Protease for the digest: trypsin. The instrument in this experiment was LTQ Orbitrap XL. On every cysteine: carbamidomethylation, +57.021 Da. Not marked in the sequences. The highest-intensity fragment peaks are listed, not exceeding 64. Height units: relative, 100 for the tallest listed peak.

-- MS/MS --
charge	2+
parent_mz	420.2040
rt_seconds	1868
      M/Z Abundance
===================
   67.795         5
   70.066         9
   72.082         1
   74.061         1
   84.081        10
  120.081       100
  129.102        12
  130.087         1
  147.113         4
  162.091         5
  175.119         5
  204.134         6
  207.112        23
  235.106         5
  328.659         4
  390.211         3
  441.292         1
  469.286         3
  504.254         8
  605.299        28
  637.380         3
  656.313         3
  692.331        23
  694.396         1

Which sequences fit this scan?
* FSTNNTR (0.99)

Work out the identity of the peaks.
120.081 → F immonium
605.299 → y5
207.112 → a2
692.331 → y6
504.254 → y4
235.106 → b2
175.119 → y1
390.211 → y3
74.061 → T immonium